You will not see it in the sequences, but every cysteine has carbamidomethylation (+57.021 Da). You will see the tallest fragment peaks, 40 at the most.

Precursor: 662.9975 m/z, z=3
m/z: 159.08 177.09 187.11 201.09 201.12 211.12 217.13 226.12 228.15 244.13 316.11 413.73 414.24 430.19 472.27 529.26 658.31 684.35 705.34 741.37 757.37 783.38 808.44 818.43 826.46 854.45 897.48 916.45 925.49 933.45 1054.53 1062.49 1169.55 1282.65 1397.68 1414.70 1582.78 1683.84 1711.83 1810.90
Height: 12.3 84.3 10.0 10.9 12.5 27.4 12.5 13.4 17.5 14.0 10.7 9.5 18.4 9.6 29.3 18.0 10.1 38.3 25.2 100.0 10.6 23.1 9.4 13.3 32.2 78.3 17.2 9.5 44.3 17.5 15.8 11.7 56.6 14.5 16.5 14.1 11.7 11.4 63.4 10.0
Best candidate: ARPFPDGLAEDIDKGEVSA
Estimated confidence: 0.99
PTMs: none
Formula: C86H135N23O31
Calculated monoisotopic mass: 1985.9694 Da
Mass error: +0.6 ppm
Intensity explained: 86%
Bonds covered: 13 of 18
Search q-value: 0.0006
Protein match: Elongation factor 2 (Eef2, P58252)
Residues: 606-624
Observed mass: 1985.971 Da
Termini: one end was not made by the enzyme
Order taken from the database: A1-R2, P3-F4, P5-D6, K14-G15, S18-A19
Marked peaks: b7 741.37, y2 177.09, b8 854.45, b16 1711.83, b11 1169.55, b9 925.49, b6 684.35, a8 826.46, b4 472.27, b2-NH3 211.12, y7 705.34, b15-NH3++ 783.38, internal IDKG 414.24, y9 933.45, b2 228.15, b13 1397.68, b10 1054.53, b12 1282.65, internal DK 244.13, y8 818.43, y2-H2O 159.08, b15 1582.78, y10 1062.49, a16 1683.84, internal AE 201.09, internal AED 316.11, b17 1810.90, internal VS 187.11, internal DKGE 430.19

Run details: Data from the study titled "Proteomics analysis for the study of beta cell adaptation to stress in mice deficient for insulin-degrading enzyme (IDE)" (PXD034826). Sample origin: Mus musculus. The sample: strain: NOD; material: pancreatic islets. Cleaved with trypsin. The data come from timsTOF. Where isotope peaks gave a fragment's charge, it was converted to its singly charged m/z.